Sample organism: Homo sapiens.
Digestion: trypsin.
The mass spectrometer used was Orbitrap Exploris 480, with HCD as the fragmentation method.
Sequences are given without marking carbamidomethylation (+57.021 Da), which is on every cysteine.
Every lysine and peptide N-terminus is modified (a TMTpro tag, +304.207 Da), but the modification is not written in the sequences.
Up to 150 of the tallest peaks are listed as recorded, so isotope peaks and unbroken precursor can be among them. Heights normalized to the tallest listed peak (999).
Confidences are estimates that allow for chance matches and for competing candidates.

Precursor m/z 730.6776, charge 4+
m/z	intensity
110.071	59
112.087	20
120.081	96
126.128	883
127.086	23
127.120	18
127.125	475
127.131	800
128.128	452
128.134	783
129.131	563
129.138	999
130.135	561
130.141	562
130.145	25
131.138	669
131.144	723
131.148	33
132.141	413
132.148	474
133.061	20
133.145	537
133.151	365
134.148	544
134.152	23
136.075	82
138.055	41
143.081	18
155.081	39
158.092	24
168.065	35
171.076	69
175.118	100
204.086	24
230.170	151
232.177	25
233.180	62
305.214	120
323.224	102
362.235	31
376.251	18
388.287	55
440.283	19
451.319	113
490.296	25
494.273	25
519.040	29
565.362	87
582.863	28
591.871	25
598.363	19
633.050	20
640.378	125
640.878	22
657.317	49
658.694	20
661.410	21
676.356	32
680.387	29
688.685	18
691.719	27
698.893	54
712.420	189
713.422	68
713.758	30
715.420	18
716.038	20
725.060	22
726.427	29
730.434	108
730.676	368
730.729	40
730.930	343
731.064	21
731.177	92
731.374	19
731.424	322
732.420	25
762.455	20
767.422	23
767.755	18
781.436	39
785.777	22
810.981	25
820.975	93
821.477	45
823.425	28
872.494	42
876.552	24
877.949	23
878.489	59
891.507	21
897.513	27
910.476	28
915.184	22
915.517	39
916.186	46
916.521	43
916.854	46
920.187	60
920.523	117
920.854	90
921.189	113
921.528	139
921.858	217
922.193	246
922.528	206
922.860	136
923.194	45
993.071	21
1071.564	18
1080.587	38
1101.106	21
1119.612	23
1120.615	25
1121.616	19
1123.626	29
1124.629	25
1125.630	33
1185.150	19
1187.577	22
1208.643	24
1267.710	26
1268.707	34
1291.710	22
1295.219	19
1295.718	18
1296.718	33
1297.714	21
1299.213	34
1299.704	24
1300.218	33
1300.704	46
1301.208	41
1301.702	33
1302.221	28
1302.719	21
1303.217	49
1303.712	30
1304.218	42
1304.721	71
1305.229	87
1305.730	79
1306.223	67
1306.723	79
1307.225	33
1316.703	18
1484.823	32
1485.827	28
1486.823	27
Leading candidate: ANLEKN[Deamidated]KQGLETDNK
Confidence: 99%
Close rivals: none
Chemical formula: C102[13C]28H219N25[15N]8O40; Theoretical neutral mass: 2918.6819 Da; Mass error: -0.2 ppm; Share of listed intensity explained: 68%; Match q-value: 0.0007; Protein: Myosin-10 (MYH10, P35580)
Identified fragments: 451.319 is y(1); 565.362 is y(2); 680.387 is y(3); 781.436 is y(4); 910.476 is y(5); 1080.587 is y(7); 1208.643 is y(8); 820.975 is y(9)^2+; 878.489 is y(10)^2+; 376.251 is b(1); 490.296 is b(2); 582.863 is b(5)^2+; 640.378 is b(6)^2+; 633.050 is b(9)^3+; 785.777 is b(13)^3+; 726.427 is precursor-NH3^4+; 730.676 is precursor^4+; 305.214 is cleaved tag; 126.128 is reporter; 127.120 is reporter; 127.125 is reporter; 127.131 is reporter; 128.128 is reporter; 128.134 is reporter; 129.131 is reporter; 129.138 is reporter; 130.135 is reporter; 130.141 is reporter; 130.145 is reporter; 131.138 is reporter; 131.144 is reporter; 131.148 is reporter; 132.141 is reporter; 132.148 is reporter; 133.145 is reporter; 133.151 is reporter; 134.148 is reporter; 134.152 is reporter; 640.878 is b(6)^2+ iso1; 730.930 is precursor^4+ iso1; 731.177 is precursor^4+ iso2; 821.477 is y(9)^2+ iso1